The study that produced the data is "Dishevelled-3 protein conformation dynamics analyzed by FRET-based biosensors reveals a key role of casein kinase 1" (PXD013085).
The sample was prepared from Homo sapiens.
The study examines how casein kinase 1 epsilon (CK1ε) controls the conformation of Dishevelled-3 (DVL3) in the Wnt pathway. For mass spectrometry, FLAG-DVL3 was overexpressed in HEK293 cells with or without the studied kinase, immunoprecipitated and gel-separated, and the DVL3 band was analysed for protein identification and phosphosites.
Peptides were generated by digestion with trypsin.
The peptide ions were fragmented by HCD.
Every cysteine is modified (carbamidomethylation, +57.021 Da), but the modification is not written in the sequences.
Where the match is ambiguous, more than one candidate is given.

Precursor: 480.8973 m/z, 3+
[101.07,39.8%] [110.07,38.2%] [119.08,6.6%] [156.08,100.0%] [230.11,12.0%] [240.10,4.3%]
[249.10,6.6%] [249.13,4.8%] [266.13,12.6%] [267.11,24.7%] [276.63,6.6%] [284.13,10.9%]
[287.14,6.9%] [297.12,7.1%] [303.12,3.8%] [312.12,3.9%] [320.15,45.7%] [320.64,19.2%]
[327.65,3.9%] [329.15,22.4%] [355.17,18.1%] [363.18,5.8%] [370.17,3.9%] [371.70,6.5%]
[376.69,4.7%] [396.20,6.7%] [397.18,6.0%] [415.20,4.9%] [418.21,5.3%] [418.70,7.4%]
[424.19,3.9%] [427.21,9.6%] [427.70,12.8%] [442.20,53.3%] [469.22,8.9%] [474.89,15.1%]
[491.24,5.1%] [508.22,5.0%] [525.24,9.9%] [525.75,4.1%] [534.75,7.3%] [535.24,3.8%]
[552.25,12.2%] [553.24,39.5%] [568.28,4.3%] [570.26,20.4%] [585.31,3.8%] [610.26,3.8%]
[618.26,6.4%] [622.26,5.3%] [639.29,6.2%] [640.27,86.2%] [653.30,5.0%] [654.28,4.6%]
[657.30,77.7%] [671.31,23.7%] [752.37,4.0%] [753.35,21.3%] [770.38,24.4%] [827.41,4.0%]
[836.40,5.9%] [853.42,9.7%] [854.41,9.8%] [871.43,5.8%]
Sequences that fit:
#1 QQREDITQSAQH | high
Modifications: none | Chemical formula: C57H93N21O23 | Calculated mass: 1439.6753 Da | Precursor error: -3.6 ppm | Matched intensity: 88% | Backbone bonds with an ion: 7 of 11 | Taxon: Homo sapiens | Neutral mass: 1439.670 Da | Cleavage: one end was not made by the enzyme
Peak annotations: 101.07: a1, 110.07: Imm-H, 156.08: y1, 230.11: TQ internal, 240.10: b2-NH3, 266.13: y2-H2O, 267.11: y2-NH3, 276.63: y5-H2O(2+), 284.13: y2, 287.14: QSA internal, 320.15: b5-H2O(2+), 320.64: b5-NH3(2+), 327.65: y6-NH3(2+), 329.15: b5(2+), 355.17: y3, 376.69: b6-H2O(2+), 396.20: b3-NH3, 415.20: QSAQ internal, 424.19: y4-H2O, 427.21: b7-H2O(2+), 427.70: b7-NH3(2+), 442.20: y4, 474.89: p-H2O(3+), 491.24: b8-H2O(2+), 525.24: b4-NH3, 534.75: b9-H2O(2+), 535.24: b9-NH3(2+), 552.25: y5-H2O, 553.24: y5-NH3, 570.26: y5, 639.29: b5-H2O, 640.27: b5-NH3, 653.30: y6-H2O, 654.28: y6-NH3, 657.30: b5, 671.31: y6, 752.37: b6-H2O, 753.35: b6-NH3, 770.38: b6, 853.42: b7-H2O, 854.41: b7-NH3, 871.43: b7